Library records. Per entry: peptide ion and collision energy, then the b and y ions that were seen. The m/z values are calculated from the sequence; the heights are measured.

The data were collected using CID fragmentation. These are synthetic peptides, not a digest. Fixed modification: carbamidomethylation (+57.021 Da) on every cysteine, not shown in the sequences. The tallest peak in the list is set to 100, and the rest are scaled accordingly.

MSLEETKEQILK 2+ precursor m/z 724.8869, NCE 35
219.080 [3] = b2;
260.197 [16] = y2;
332.164 [5] = b3;
373.281 [10] = y3;
379.742 [1] = y6++;
410.199 [1] = b7++;
430.266 [3] = y7++;
461.206 [11] = b4;
474.721 [1] = b8++;
494.787 [5] = y8++;
501.340 [20] = y4;
538.750 [10] = b9++;
559.309 [16] = y9++;
590.249 [7] = b5;
595.292 [9] = b10++;
615.851 [100] = y10++;
630.382 [45] = y5;
651.834 [4] = b11++;
659.367 [53] = y11++;
691.297 [8] = b6;
758.477 [36] = y6;
819.392 [8] = b7;
859.525 [86] = y7;
948.434 [22] = b8;
988.567 [85] = y8;
1076.493 [25] = b9;
1117.610 [49] = y9;
1189.577 [47] = b10;
1230.694 [12] = y10;
1302.661 [38] = b11;
1317.726 [9] = y11

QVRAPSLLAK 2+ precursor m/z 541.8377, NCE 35
218.150 [31] = y2;
228.134 [2] = b2;
266.179 [1] = y5++;
276.666 [1] = b5++;
320.182 [3] = b6++;
331.234 [16] = y3;
350.224 [3] = y7++;
376.724 [14] = b7++;
384.235 [8] = b3;
428.274 [8] = y8++;
433.266 [27] = b8++;
444.318 [4] = y4;
455.272 [7] = b4;
468.785 [15] = b9++;
477.808 [5] = y9++;
531.350 [4] = y5;
552.325 [1] = b5;
628.403 [13] = y6;
639.357 [7] = b6;
699.440 [8] = y7;
752.441 [71] = b7;
855.541 [5] = y8;
865.525 [100] = b8;
936.562 [96] = b9;
954.609 [14] = y9

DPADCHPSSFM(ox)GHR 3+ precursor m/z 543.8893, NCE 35
175.119 [2] = y1;
185.103 [8] = y3++;
213.087 [9] = b2;
258.621 [1] = y4++;
284.124 [10] = b3;
312.178 [1] = y2;
332.155 [1] = y5++;
348.624 [1] = b6++;
369.199 [4] = y3;
375.671 [1] = y6++;
397.150 [1] = b7++;
399.151 [11] = b4;
440.666 [3] = b8++;
467.714 [26] = y8++;
484.182 [9] = b9++;
516.235 [8] = y4;
536.243 [6] = y9++;
557.717 [2] = b10++;
559.182 [2] = b5;
616.258 [43] = y10++;
631.234 [3] = b11++;
663.303 [3] = y5;
673.772 [41] = y11++;
696.241 [11] = b6;
709.290 [100] = y12++;
728.274 [4] = b13++;
750.335 [4] = y6;
757.817 [1] = y13++;
793.293 [1] = b7;
837.367 [2] = y7;
880.325 [1] = b8;
934.420 [6] = y8;
967.357 [1] = b9;
1071.479 [1] = y9;
1114.426 [1] = b10;
1318.483 [1] = b12

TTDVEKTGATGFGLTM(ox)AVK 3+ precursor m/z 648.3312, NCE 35
203.103 [5] = b2;
246.181 [3] = y2;
283.154 [1] = y5++;
317.218 [2] = y3;
318.130 [6] = b3;
339.696 [1] = y6++;
368.207 [1] = y7++;
388.195 [1] = b7++;
417.198 [6] = b4;
441.741 [10] = y8++;
452.225 [1] = b9++;
464.254 [9] = y4;
470.252 [9] = y9++;
502.748 [6] = b10++;
520.776 [6] = y10++;
531.259 [7] = b11++;
546.241 [6] = b5;
556.294 [1] = y11++;
565.301 [24] = y5;
604.793 [21] = b12++;
633.304 [10] = b13++;
674.336 [3] = b6;
678.385 [13] = y6;
689.846 [11] = b14++;
699.376 [5] = y14++;
735.407 [52] = y7;
740.370 [7] = b15++;
763.898 [24] = y15++;
775.383 [2] = b7;
813.432 [19] = y16++;
813.888 [19] = b16++;
832.405 [2] = b8;
849.406 [12] = b17++;
870.945 [100] = y17++;
882.475 [13] = y8;
903.442 [7] = b9;
939.497 [9] = y9;
1004.490 [6] = b10;
1040.544 [1] = y10;
1061.511 [9] = b11;
1111.582 [1] = y11;
1168.603 [1] = y12;
1208.579 [1] = b12;
1265.601 [1] = b13;
1378.685 [1] = b14;
1697.805 [1] = b17

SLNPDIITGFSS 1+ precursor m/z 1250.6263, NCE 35
397.172 [1] = y4;
412.219 [1] = b4;
498.219 [4] = y5;
611.304 [13] = y6;
640.330 [14] = b6;
724.388 [5] = y7;
753.414 [29] = b7;
839.415 [1] = y8;
854.462 [20] = b8;
911.483 [17] = b9;
936.467 [49] = y9;
1050.510 [22] = y10;
1058.552 [100] = b10;
1145.584 [83] = b11;
1163.594 [1] = y11

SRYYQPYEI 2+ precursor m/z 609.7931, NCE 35
244.140 [1] = b2;
261.145 [5] = y2;
398.193 [1] = b6++;
407.204 [1] = b3;
424.208 [1] = y3;
479.725 [7] = b7++;
521.261 [60] = y4;
544.246 [100] = b8++;
566.277 [2] = y8++;
570.267 [6] = b4;
649.319 [4] = y5;
698.326 [66] = b5;
795.378 [1] = b6;
812.383 [1] = y6;
958.442 [16] = b7;
975.446 [1] = y7;
1087.484 [10] = b8

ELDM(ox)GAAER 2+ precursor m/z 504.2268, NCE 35
175.119 [28] = y1;
223.622 [1] = y4++;
243.134 [12] = b2;
252.132 [1] = y5++;
304.162 [37] = y2;
325.650 [9] = y6++;
358.161 [7] = b3;
375.199 [100] = y3;
383.163 [72] = y7++;
439.705 [6] = y8++;
446.236 [15] = y4;
505.196 [1] = b4;
562.218 [1] = b5;
633.255 [4] = b6;
650.293 [8] = y6;
704.292 [6] = b7;
765.320 [56] = y7;
833.335 [1] = b8;
878.404 [1] = y8